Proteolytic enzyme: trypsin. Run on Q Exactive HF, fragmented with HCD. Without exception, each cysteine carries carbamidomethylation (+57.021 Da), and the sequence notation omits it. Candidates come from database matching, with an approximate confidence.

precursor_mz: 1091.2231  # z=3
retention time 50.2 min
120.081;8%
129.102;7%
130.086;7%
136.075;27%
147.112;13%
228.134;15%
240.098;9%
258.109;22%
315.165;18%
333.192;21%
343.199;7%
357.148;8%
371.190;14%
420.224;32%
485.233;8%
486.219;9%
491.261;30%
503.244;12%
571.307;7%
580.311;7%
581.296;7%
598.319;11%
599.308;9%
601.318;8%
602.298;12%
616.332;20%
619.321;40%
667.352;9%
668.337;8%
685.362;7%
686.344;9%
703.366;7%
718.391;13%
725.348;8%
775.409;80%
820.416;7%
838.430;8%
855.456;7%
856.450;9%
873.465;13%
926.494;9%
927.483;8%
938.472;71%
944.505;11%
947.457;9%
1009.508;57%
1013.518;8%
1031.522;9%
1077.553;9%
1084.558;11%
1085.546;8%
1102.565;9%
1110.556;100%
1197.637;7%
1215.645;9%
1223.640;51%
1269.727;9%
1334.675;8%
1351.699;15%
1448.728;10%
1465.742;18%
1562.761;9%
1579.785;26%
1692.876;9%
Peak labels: y(1) +K (147.112), y(2) +W (333.192), y(3) +S (420.224), y(4) +A (491.261), y(5) +Q (619.321), y(6) +V (718.391), y(7) +G (775.409), y(8) +Y (938.472), y(9) +A (1009.508), y(10) +T (1110.556), y(11) +L (1223.640), y(12) +Q (1351.699), y(19)(2+) (1085.546), b(5) (503.244), b(6) +L (616.332), b(7) +S (703.366), b(9) +GL (873.465), b(10) +A (944.505), b(12) +SA (1102.565), b(13) +L (1215.645), b(15) +YS (1465.742), b(16) +N (1579.785), b(17) +L (1692.876), y(1)-H2O (129.102), y(1)-NH3 (130.086), y(5)-NH3 (602.298), y(12)-NH3 (1334.675), y(12)-H2O(2+) (667.352), y(15)-NH3(2+) (838.430), b(3)-H2O (258.109), b(4)-H2O (371.190), b(5)-H2O (485.233), b(5)-NH3 (486.219), b(6)-H2O (598.319), b(6)-NH3 (599.308), b(9)-H2O (855.456), b(9)-NH3 (856.450), b(10)-H2O (926.494), b(10)-NH3 (927.483), b(11)-H2O (1013.518), b(12)-H2O (1084.558), b(13)-H2O (1197.637), b(15)-NH3 (1448.728), b(16)-NH3 (1562.761), internal-LN (228.134), internal-SLN (315.165), internal-QLT (343.199), internal-NNQ (357.148), Y immonium (136.075)
Peptide call: STSLNLSGLASALYSNLNNQLTAYGVQASWK
Estimated probability: 0.99
Formula: C144H227N39O48 | Theoretical neutral mass: 3270.6521 Da | Mass error: -1.4 ppm | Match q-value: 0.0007 | Stretches of unproven order: S1-N5, G8-L9, S11-A12, Y14-S15